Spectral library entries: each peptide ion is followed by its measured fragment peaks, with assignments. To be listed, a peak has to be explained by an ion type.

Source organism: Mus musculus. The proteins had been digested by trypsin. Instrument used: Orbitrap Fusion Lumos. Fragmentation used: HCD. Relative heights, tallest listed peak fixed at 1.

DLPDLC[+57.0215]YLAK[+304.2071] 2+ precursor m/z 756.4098
1186.655 0.05 y7
1071.614 0.05 y6
958.534 0.33 y5
798.505 0.49 y4
649.267 0.08 internal PDLC[+57.0215]Y
635.441 0.54 y3
554.282 0.08 b5
522.357 1.00 y2
486.201 0.21 internal PDLC[+57.0215]
451.320 0.67 y1
441.198 0.08 b4
437.186 0.07 internal LC[+57.0215]Y
326.171 0.46 b3
324.101 0.07 internal C[+57.0215]Y
305.214 0.12 whole tag
298.176 0.10 a3
296.106 0.13 internal C[+57.0215]Y-28
274.122 0.08 internal LC[+57.0215]
229.118 0.11 b2
213.087 0.74 internal PD
201.123 0.17 a2
185.092 0.06 internal PD-28
136.075 0.10 Imm-Y
Posterior probability: 99%

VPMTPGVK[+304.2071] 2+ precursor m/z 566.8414
936.552 0.07 y6
918.543 0.02 y6-18
805.511 0.12 y5
704.463 1.00 y4
607.411 0.21 y3
557.835 0.02 precursor-18^2+
550.389 0.10 y2
517.306 0.03 y7^2+
508.300 0.04 y7-18^2+
459.774 0.02 y6-18^2+
451.320 0.32 y1
429.217 0.12 b4
411.206 0.05 b4-18
403.259 0.09 y5^2+
401.222 0.05 a4
394.254 0.05 y5-18^2+
352.735 0.23 y4^2+
330.148 0.26 internal PMT
328.169 0.05 b3
312.138 0.08 internal PMT-18
310.159 0.08 b3-18
305.215 0.04 whole tag
256.129 0.01 internal TPG
254.150 0.03 internal PGV
233.095 0.04 internal MT
229.101 0.19 internal PM
201.106 0.11 internal PM-28
199.108 0.02 internal TP
197.129 0.14 b2
171.113 0.01 internal TP-28
169.134 0.10 a2
155.082 0.04 internal PG
104.053 0.04 Imm-M
Posterior probability: 99%